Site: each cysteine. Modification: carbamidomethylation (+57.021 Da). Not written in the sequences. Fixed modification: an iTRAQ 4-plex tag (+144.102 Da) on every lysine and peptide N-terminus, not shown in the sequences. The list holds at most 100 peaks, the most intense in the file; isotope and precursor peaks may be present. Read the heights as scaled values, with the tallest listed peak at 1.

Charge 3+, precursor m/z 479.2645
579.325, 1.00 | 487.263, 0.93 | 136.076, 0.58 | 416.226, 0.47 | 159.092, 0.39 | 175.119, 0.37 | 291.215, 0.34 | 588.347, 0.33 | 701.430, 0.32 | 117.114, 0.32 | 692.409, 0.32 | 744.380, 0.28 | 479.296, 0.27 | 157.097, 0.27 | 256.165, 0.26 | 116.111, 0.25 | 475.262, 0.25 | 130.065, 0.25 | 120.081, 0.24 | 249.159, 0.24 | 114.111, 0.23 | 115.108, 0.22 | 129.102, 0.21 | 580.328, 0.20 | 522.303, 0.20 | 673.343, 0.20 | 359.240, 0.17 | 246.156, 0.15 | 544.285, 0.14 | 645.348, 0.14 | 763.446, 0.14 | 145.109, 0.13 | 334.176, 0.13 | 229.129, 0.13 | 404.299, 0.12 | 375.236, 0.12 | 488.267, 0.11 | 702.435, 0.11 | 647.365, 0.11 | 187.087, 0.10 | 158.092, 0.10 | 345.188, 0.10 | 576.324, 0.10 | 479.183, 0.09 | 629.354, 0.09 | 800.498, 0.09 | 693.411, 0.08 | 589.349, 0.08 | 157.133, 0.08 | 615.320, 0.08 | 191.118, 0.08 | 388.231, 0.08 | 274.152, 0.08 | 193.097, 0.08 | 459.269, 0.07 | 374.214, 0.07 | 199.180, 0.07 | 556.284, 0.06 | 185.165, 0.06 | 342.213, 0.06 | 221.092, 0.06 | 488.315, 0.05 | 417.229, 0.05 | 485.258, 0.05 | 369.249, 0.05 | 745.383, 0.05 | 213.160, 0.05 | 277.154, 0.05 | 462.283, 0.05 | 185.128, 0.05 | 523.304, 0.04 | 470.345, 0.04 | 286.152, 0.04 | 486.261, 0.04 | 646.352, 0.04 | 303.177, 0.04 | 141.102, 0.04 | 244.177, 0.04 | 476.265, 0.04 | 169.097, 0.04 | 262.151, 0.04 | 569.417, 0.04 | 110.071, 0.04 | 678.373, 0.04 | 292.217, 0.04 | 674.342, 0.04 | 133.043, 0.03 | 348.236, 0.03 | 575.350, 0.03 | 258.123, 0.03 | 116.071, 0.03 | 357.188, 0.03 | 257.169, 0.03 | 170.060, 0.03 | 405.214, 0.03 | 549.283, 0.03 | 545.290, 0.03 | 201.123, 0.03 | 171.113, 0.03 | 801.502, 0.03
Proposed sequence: EAAAWALGYIAR 99%
Elemental formula: C64[13C]3H102N17[15N]O17 | Precursor error: -1.7 ppm | Backbone bonds with an ion: 11 of 11 | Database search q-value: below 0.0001 | Protein: Sperm-associated antigen 6 (Spag6, Q9JLI7) | Species: Mus musculus | Precursor neutral mass: 1434.772 Da
Fragment ions: 114.11: tag reporter, 115.11: tag reporter, 116.11: tag reporter, 117.11: tag reporter, 136.08: imm. Y, 145.11: tag ion, 157.13: internal AL-CO, 158.09: y1-NH3, 159.09: imm. W, 171.11: internal LG, 175.12: y1, 185.13: internal AL, 193.10: internal GY-CO, 221.09: internal GY, 229.13: y2-NH3, 246.16: y2, 249.16: internal YI-CO, 258.12: internal AW, 274.15: b1, 277.15: internal YI, 334.18: internal LGY, 342.21: y3-NH3, 345.19: b2, 359.24: y3, 388.23: a3, 405.21: internal ALGY, 416.23: b3, 417.23: b3 M+1, 459.27: a4, 475.26: y8 2+, 487.26: b4, 488.27: b4 M+1, 522.30: y4, 523.30: y4 M+1, 579.33: y5, 580.33: y5 M+1, 645.35: a5, 646.35: a5 M+1, 673.34: b5, 674.34: b5 M+1, 692.41: y6, 693.41: y6 M+1, 744.38: b6, 745.38: b6 M+1, 763.45: y7

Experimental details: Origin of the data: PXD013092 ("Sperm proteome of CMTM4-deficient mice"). The sample was obtained from Mus musculus. The sample: material: sperm; itraq mix: Cmtm4 knockout and wild type. Proteolytic enzyme: trypsin. The measurements were made on Q Exactive.